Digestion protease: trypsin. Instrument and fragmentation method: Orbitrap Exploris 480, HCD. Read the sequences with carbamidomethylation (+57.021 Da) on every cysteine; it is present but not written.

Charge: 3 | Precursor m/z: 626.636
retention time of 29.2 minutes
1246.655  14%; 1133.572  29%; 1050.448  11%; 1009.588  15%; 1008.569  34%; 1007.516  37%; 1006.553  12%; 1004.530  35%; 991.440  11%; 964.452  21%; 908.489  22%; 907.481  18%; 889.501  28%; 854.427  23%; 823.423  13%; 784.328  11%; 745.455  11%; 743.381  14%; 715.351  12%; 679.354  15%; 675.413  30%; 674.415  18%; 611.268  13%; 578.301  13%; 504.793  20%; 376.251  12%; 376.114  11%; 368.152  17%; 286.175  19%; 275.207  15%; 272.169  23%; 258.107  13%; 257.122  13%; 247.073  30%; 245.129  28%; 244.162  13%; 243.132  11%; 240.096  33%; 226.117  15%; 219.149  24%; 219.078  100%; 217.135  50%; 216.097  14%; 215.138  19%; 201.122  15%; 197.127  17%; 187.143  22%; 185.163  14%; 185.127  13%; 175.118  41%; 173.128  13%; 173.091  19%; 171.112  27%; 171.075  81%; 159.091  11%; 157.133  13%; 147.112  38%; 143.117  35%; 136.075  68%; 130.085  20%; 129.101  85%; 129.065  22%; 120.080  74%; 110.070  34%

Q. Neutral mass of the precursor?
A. M = (m/z − 1.00728) × 3 = 1876.886 Da.

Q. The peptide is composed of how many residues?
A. 17 amino acid residues.

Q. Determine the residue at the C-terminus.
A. Residue: lysine (K).

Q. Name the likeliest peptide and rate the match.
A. DMEQQLEDGSAANLTKK
Match confidence: very strong, 99%

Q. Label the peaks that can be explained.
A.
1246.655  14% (y12); 1133.572  29% (y11); 1050.448  11% (unknown); 1009.588  15% (unknown); 1008.569  34% (unknown); 1007.516  37% (unknown); 1006.553  12% (unknown); 1004.530  35% (y10); 991.440  11% (unknown); 964.452  21% (unknown); 908.489  22% (unknown); 907.481  18% (unknown); 889.501  28% (y9); 854.427  23% (unknown); 823.423  13% (unknown); 784.328  11% (unknown); 745.455  11% (y7); 743.381  14% (y14-NH3++); 715.351  12% (unknown); 679.354  15% (unknown); 675.413  30% (unknown); 674.415  18% (y6); 611.268  13% (unknown); 578.301  13% (unknown); 504.793  20% (unknown); 376.251  12% (y3); 376.114  11% (b3); 368.152  17% (unknown); 286.175  19% (unknown); 275.207  15% (y2); 272.169  23% (unknown); 258.107  13% (unknown); 257.122  13% (AAN internal); 247.073  30% (b2); 245.129  28% (unknown); 244.162  13% (unknown); 243.132  11% (unknown); 240.096  33% (unknown); 226.117  15% (unknown); 219.149  24% (unknown); 219.078  100% (a2); 217.135  50% (unknown); 216.097  14% (GSA internal); 215.138  19% (unknown); 201.122  15% (unknown); 197.127  17% (unknown); 187.143  22% (unknown); 185.163  14% (unknown); 185.127  13% (unknown); 175.118  41% (unknown); 173.128  13% (unknown); 173.091  19% (unknown); 171.112  27% (unknown); 171.075  81% (unknown); 159.091  11% (unknown); 157.133  13% (unknown); 147.112  38% (y1); 143.117  35% (unknown); 136.075  68% (unknown); 130.085  20% (y1-NH3); 129.101  85% (y1-H2O); 129.065  22% (unknown); 120.080  74% (unknown); 110.070  34% (unknown)